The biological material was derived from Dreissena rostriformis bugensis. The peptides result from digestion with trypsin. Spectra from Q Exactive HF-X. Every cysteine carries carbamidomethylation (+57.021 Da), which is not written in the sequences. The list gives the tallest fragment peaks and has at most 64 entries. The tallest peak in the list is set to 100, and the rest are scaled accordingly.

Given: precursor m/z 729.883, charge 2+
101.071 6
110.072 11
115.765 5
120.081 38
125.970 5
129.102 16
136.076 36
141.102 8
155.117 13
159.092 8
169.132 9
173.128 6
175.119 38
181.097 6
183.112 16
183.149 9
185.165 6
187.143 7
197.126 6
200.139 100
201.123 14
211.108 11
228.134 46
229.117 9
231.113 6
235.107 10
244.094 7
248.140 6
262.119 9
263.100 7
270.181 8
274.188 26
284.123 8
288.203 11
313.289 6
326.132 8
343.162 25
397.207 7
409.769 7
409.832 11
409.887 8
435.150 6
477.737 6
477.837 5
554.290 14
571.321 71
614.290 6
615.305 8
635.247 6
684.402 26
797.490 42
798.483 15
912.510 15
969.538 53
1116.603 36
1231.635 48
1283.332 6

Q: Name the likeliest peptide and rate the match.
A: NIDFGDLLPAEVR - 0.99

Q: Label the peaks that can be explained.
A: 200.139: a2, 571.321: y5, 969.538: y9, 1231.635: y11, 228.134: b2, 797.490: y7, 120.081: immonium F, 175.119: y1, 1116.603: y10, 684.402: y6, 274.188: y2, 343.162: b3, 912.510: y8, 201.123: internal ID-CO, 554.290: y5-NH3, 211.108: b2-NH3, 229.117: internal ID, 326.132: b3-NH3, 397.207: internal PAEV, 435.150: internal DFGD

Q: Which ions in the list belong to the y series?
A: y1, y2, y5, y6, y7, y8, y9, y10 and y11.

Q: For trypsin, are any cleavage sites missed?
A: The peptide contains none.

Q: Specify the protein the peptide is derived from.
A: Ubiquitin carboxyl-terminal hydrolase 39 (DPMN_026451, A0A9D4REB1, Dreissena polymorpha), residues 479 to 491.